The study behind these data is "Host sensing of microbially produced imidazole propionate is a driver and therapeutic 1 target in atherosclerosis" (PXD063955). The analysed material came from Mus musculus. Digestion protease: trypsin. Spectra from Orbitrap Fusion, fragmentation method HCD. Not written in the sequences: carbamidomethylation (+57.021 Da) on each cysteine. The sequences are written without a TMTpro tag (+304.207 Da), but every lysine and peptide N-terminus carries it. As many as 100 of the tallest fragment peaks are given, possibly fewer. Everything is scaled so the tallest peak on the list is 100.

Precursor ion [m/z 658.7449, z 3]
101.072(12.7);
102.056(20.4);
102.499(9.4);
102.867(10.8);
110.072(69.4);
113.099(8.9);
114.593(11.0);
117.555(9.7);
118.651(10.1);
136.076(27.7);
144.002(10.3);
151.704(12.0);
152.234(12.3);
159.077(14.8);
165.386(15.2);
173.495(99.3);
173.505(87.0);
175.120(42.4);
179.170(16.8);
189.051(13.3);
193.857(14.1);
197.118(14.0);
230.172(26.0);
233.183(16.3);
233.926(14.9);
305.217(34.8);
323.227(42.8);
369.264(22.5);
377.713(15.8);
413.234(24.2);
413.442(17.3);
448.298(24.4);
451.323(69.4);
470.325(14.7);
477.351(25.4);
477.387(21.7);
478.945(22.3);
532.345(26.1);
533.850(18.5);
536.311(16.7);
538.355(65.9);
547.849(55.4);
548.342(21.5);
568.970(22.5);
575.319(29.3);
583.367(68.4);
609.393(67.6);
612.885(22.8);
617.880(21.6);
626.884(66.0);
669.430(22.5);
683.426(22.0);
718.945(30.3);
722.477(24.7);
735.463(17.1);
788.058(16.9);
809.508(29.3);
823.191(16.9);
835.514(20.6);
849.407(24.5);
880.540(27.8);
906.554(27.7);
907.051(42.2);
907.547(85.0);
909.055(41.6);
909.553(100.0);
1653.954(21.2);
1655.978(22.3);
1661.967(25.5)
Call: KASAQASLASK
How sure: 0.99
Chemical formula: C68[13C]21H155N17[15N]6O25; Precursor mass error: +1.9 ppm; From protein: Pericentriolar material 1 protein (Pcm1, Q9R0L6); Location: 1278-1288; Organism: Mus musculus; Neutral mass: 1973.213 Da; Order not shown by the fragments: A2-S3, A4-Q5
Identified fragments:
101.072 → immonium Q
305.217 → tag ion
369.264 → b1(2+)
448.298 → b3(2+)
451.323 → y1
538.355 → y2
547.849 → b5(2+)
583.367 → b6(2+)
609.393 → y3
617.880 → b7-18(2+)
626.884 → b7(2+)
683.426 → b8(2+)
718.945 → b9(2+)
722.477 → y4
809.508 → y5
880.540 → y6